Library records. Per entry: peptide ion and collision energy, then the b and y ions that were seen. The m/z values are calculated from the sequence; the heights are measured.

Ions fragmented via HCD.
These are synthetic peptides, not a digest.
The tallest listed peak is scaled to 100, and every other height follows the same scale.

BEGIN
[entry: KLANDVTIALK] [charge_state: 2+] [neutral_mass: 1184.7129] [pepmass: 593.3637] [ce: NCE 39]
# ProductMz,height %,Ion
147.11,100,y1
242.19,25,b2
260.20,53,y2
313.22,19,b3
331.23,61,y3
371.71,6,b7++
444.32,31,y4
542.29,19,b5
545.37,36,y5
641.36,19,b6
644.43,14,y6
742.41,56,b7
759.46,11,y7
855.49,28,b8
873.50,14,y8
926.53,17,b9
944.54,39,y9
1057.63,14,y10
END

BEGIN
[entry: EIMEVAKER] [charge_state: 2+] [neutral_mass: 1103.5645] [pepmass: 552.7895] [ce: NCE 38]
# ProductMz,height %,Ion
175.12,33,y1
243.13,26,b2
301.68,4,y5++
304.16,8,y2
366.21,4,y6++
374.17,5,b3
431.73,14,y7++
432.26,13,y3
488.27,5,y8++
503.22,3,b4
503.29,59,y4
602.36,63,y5
731.40,68,y6
862.45,100,y7
975.53,2,y8
END

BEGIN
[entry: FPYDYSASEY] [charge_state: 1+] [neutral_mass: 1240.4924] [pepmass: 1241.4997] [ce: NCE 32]
# ProductMz,height %,Ion
182.08,4,y1
245.13,36,b2
408.19,14,b3
523.22,100,b4
686.28,32,b5
719.29,6,y6
773.31,15,b6
844.35,14,b7
931.38,6,b8
1060.43,9,b9
1094.43,5,y9
END

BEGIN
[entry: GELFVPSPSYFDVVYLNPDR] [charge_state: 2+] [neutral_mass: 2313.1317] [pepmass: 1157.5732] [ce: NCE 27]
# ProductMz,height %,Ion
175.12,3,y1
187.07,4,b2
300.16,46,b3
387.20,13,y3
447.22,51,b4
546.29,35,b5
614.33,6,y5
643.34,2,b6
730.38,3,b7
777.39,12,y6
792.89,20,y13++
836.40,2,y14++
876.46,9,y7
884.93,59,y15++
934.46,15,y16++
975.53,7,y8
1090.55,4,y9
1237.62,6,y10
1400.68,2,y11
1487.72,1,y12
1537.76,1,b14
1584.77,12,y13
1671.80,5,y14
1768.85,100,y15
1867.92,3,y16
END

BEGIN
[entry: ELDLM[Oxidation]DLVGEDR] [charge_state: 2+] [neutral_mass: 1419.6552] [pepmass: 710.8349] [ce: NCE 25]
# ProductMz,height %,Ion
175.12,7,y1
243.13,7,b2
290.15,15,y2
358.16,16,b3
419.19,2,y3
471.24,4,b4
475.72,9,y8++
476.21,100,y4
532.26,15,y9++
575.28,50,y5
589.77,9,y10++
618.28,7,b5
646.31,3,y11++
688.36,20,y6
733.31,3,b6
803.39,50,y7
846.39,4,b7
945.46,10,b8
950.42,49,y8
1063.51,13,y9
1178.54,37,y10
END

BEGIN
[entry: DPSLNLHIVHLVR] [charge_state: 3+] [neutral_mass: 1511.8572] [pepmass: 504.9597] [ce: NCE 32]
# ProductMz,height %,Ion
175.12,18,y1
213.09,24,b2
262.67,16,y4++
274.19,6,y2
300.12,25,b3
312.20,8,y5++
368.75,8,y6++
387.27,18,y3
389.20,5,b7++
413.20,3,b4
437.27,53,y7++
445.74,2,b8++
493.82,21,y8++
524.33,51,y4
527.25,3,b5
550.84,52,y9++
607.38,49,y10++
623.40,80,y5
640.33,4,b6
650.90,100,y11++
699.42,7,y12++
736.48,49,y6
777.39,6,b7
873.54,31,y7
890.47,1,b8
986.63,4,y8
989.54,1,b9
1100.67,3,y9
END

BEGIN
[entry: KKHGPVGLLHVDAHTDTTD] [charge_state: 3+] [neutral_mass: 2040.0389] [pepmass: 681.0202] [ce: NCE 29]
# ProductMz,height %,Ion
129.10,100,b2++
134.04,15,y1
235.09,53,y2
257.20,68,b2
324.20,2,b6++
336.14,13,y3
352.71,3,b7++
394.26,23,b3
409.26,19,b8++
451.17,4,y4
451.28,11,b4
465.80,35,b9++
534.33,69,b10++
552.21,9,y5
556.24,37,y10++
583.86,24,b11++
612.78,7,y11++
641.37,21,b12++
647.40,5,b6
676.89,18,b13++
689.27,10,y6
697.83,5,y13++
745.42,28,b14++
760.31,13,y7
795.89,19,y15++
824.40,39,y16++
853.46,31,b16++
875.34,24,y8
892.93,65,y17++
903.98,13,b17++
930.59,34,b9
956.98,9,y18++
974.41,29,y9
1111.47,18,y10
1224.55,5,y11
END

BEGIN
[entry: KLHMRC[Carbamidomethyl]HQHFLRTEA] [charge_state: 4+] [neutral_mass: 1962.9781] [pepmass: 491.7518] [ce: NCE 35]
# ProductMz,height %,Ion
242.19,3,b2
321.83,3,b7+++
364.52,1,b8+++
368.70,4,y6++
379.25,2,b3
410.20,4,b9+++
413.71,1,b6++
437.23,26,y7++
459.23,3,b10+++
476.25,12,y4
482.24,20,b7++
501.26,3,y8++
529.25,12,y12+++
546.27,13,b8++
569.79,1,y9++
574.94,95,y13+++
582.64,1,b13+++
589.33,47,y5
612.64,100,y14+++
614.80,10,b9++
625.65,2,b14+++
649.81,2,y10++
688.33,2,b10++
727.86,4,y11++
736.40,46,y6
793.38,14,y12++
861.91,2,y13++
873.46,13,y7
1001.52,1,y8
END

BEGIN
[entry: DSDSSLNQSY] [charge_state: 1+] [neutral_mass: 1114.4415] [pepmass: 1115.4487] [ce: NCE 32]
# ProductMz,height %,Ion
182.08,50,y1
203.07,90,b2
269.11,16,y2
318.09,100,b3
397.17,24,y3
405.13,74,b4
492.16,62,b5
511.21,19,y4
605.24,45,b6
719.28,24,b7
847.34,36,b8
934.37,5,b9
END

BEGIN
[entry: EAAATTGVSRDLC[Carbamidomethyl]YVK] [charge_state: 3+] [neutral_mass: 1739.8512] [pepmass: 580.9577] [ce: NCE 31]
# ProductMz,height %,Ion
147.11,26,y1
201.09,17,b2
246.18,13,y2
272.12,6,b3
409.24,5,y3
477.25,1,y7++
520.76,6,y8++
569.28,9,y4
570.30,6,y9++
598.81,43,y10++
649.33,69,y11++
682.36,12,y5
699.86,100,y12++
701.35,1,b8
735.37,47,y13++
770.89,42,y14++
788.38,3,b9
797.39,2,y6
797.88,2,b15++
806.41,7,y15++
1040.52,2,y8
1196.61,3,y10
1297.66,2,y11
END

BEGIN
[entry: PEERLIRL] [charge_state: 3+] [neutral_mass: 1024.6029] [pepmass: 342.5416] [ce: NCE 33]
# ProductMz,height %,Ion
132.10,5,y1
227.10,9,b2
256.63,2,b4++
288.20,28,y2
335.74,13,y5++
356.15,2,b3
369.71,7,b6++
400.26,41,y6++
401.29,39,y3
464.78,100,y7++
514.37,24,y4
625.33,1,b5
END